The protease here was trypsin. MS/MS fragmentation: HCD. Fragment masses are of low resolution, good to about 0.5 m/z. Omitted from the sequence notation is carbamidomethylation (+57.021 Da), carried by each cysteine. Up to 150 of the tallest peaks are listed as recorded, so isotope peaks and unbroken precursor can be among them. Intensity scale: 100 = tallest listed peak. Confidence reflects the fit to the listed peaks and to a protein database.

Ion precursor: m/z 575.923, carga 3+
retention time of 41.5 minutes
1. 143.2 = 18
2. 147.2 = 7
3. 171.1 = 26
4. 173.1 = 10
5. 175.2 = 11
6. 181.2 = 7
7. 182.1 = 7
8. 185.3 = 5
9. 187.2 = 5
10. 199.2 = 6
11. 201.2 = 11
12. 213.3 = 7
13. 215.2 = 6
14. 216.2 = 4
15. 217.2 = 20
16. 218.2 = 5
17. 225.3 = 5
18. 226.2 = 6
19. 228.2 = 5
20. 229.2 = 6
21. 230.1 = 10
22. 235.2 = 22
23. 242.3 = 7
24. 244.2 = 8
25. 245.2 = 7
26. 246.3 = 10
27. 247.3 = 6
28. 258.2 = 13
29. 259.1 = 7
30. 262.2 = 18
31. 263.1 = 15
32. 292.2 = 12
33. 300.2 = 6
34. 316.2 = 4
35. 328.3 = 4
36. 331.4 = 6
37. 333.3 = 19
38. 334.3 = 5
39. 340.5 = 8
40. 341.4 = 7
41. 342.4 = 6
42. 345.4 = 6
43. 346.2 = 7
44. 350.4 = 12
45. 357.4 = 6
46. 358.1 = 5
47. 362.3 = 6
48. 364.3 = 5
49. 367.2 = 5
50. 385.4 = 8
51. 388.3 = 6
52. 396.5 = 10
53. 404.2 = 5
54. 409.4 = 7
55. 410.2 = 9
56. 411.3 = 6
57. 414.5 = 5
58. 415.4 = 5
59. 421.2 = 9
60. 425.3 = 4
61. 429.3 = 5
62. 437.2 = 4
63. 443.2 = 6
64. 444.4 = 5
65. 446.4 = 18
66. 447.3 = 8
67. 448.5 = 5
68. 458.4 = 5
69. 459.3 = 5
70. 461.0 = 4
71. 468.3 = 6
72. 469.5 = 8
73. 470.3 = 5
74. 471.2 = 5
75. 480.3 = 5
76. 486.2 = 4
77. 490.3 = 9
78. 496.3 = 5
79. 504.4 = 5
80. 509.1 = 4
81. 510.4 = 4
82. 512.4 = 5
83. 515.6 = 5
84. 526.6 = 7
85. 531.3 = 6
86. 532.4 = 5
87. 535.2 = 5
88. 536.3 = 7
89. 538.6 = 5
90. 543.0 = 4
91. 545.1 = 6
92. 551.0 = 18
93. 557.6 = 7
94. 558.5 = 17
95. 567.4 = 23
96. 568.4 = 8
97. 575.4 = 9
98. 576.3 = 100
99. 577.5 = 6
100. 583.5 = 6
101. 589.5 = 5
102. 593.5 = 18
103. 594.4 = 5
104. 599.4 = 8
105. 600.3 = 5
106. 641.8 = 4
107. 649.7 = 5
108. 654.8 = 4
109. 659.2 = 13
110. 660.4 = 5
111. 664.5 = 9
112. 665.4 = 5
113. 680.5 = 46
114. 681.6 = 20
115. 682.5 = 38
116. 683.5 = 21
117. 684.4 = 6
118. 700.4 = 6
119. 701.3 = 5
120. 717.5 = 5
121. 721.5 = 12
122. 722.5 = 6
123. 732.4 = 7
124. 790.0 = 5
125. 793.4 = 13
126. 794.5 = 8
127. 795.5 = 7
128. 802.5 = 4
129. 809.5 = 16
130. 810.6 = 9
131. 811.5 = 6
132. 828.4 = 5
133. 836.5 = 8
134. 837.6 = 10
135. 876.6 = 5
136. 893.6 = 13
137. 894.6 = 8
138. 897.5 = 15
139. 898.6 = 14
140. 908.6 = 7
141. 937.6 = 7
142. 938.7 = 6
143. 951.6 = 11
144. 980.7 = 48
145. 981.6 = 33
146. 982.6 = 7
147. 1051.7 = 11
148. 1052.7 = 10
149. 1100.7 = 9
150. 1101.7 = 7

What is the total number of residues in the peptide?
It contains 14 residues.

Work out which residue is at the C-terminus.
It is arginine (R).

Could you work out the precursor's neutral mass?
(m/z − 1.00728) × 3 = 1724.747 Da.

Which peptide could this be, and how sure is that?
- FDM[+15.9949]SEYQEPHTVAR, probability 99%

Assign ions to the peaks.
175.2 y1
235.2 a2
246.3 y2
345.4 y3
410.2 b3
446.4 y4
447.3 y4 isotope
469.5 y8^2
551.0 y9^2
583.5 y5
680.5 y6
681.6 y6 isotope
682.5 b11-18^2
790.0 y13^2
809.5 y7
810.6 y7 isotope
937.6 y8
1100.7 y9
1101.7 y9 isotope

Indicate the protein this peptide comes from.
ATP-dependent Clp protease, ATP-binding subunit ClpA (DR_0588, Q9RWS7), residues 515 to 528.

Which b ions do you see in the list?
b3.

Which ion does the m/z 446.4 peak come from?
mz=446.4; ion=y4; description=the last 4 residues (TVAR), charge 1+

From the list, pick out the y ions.
y1, y2, y3, y4, y5, y6, y7, y8, y9 and y13.